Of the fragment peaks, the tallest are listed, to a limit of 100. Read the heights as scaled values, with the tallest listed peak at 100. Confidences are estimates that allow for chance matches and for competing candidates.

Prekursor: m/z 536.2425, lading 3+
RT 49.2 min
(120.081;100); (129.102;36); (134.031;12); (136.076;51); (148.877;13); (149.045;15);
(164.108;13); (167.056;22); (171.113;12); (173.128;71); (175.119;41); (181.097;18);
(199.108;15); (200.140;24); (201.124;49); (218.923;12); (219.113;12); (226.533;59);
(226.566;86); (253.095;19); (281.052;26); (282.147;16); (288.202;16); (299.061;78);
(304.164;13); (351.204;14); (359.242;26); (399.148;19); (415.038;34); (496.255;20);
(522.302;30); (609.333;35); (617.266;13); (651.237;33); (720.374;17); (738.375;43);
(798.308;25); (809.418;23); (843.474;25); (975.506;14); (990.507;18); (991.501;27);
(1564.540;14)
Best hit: DHPGDEFAESYAIR
Estimated probability: 99%
Chemical formula: C70H99N19O25; Theoretical neutral mass: 1605.7059 Da; Precursor mass error: -0.2 ppm; Intensity explained: 37%; Cleavages seen: 9 of 13; From protein: Oxidative stress survival Svf1-like protein (FOMPIDRAFT_96051, S8G5T7); Precursor neutral mass: 1605.706 Da
Peak labels:
imm. F 120.081
imm. Y 136.076
y6 738.375
y1 175.119
y5 609.333
b6 651.237
y4 522.302
y3 359.242
b7 798.308
y7 809.418
b2 253.095
y6-H2O 720.374
y2 288.202

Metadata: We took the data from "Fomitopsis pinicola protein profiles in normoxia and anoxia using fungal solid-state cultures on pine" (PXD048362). Sample from Fomitopsis pinicola. Shotgun proteomics compared the brown-rot fungus Fomitopsis pinicola grown in solid-state culture on pine wood under normoxia (air) and anoxia (nitrogen). The aim was to characterise the molecular changes, including wood-degrading enzymes, induced by each atmosphere. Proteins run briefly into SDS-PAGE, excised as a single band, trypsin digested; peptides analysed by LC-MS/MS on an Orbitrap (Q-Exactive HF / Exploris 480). Digestion protease: trypsin. Spectra from Orbitrap Exploris 480.